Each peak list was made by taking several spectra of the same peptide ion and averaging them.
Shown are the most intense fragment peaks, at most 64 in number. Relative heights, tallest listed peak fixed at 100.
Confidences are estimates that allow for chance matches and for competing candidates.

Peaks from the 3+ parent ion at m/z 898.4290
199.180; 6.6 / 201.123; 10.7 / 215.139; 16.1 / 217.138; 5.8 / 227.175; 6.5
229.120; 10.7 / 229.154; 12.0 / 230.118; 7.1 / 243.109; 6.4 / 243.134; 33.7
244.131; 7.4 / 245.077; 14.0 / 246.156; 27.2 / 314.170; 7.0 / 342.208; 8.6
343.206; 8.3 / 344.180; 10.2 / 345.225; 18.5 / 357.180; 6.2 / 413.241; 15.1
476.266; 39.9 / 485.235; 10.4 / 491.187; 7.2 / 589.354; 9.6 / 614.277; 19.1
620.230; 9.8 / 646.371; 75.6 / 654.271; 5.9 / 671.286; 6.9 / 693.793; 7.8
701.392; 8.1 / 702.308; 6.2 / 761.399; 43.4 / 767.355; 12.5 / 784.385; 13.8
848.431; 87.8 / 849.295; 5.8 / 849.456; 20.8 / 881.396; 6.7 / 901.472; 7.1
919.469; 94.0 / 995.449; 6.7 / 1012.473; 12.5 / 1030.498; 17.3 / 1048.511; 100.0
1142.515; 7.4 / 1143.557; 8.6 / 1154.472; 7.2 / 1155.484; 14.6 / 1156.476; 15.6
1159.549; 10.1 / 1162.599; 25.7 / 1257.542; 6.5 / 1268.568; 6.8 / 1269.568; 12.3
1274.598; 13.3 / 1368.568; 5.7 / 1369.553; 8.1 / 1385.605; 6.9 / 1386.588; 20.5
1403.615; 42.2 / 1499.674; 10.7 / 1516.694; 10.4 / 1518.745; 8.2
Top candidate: IENQEGLNNFDEI(+15.99)LEASDGIMVAR
Probability: 99%
Calculated monoisotopic mass: 2692.2650 Da | Cleavages seen: 17 of 23 | Protein match: Pyruvate kinase I (pykF, P0AD61) | Residues: 221-244 | Organism: Escherichia coli
Ions assigned:
199.180; 6.6 ? / 201.123; 10.7 ? / 215.139; 16.1 a(2) / 217.138; 5.8 ? / 227.175; 6.5 ?
229.120; 10.7 ? / 229.154; 12.0 ? / 230.118; 7.1 ? / 243.109; 6.4 internal NQ / 243.134; 33.7 b(2)
244.131; 7.4 ? / 245.077; 14.0 internal DE / 246.156; 27.2 y(2) / 314.170; 7.0 internal LEA / 342.208; 8.6 ?
343.206; 8.3 ? / 344.180; 10.2 ? / 345.225; 18.5 y(3) / 357.180; 6.2 b(3) / 413.241; 15.1 ?
476.266; 39.9 y(4) / 485.235; 10.4 b(4) / 491.187; 7.2 internal NNFD / 589.354; 9.6 y(5) / 614.277; 19.1 b(5)
620.230; 9.8 ? / 646.371; 75.6 y(6) / 654.271; 5.9 b(6)-NH3 / 671.286; 6.9 ? / 693.793; 7.8 ?
701.392; 8.1 ? / 702.308; 6.2 ? / 761.399; 43.4 y(7) / 767.355; 12.5 b(7)-NH3 / 784.385; 13.8 b(7)
848.431; 87.8 y(8) / 849.295; 5.8 ? / 849.456; 20.8 ? / 881.396; 6.7 b(8)-NH3 / 901.472; 7.1 ?
919.469; 94.0 y(9) / 995.449; 6.7 b(9)-NH3 / 1012.473; 12.5 b(9) / 1030.498; 17.3 y(10)-H2O / 1048.511; 100.0 y(10)
1142.515; 7.4 b(10)-NH3 / 1143.557; 8.6 ? / 1154.472; 7.2 ? / 1155.484; 14.6 ? / 1156.476; 15.6 ?
1159.549; 10.1 b(10) / 1162.599; 25.7 ? / 1257.542; 6.5 b(11)-NH3 / 1268.568; 6.8 ? / 1269.568; 12.3 ?
1274.598; 13.3 ? / 1368.568; 5.7 ? / 1369.553; 8.1 ? / 1385.605; 6.9 b(12)-H2O / 1386.588; 20.5 b(12)-NH3
1403.615; 42.2 b(12) / 1499.674; 10.7 ? / 1516.694; 10.4 ? / 1518.745; 8.2 ?

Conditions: The sample is from Escherichia coli. Ions fragmented via HCD.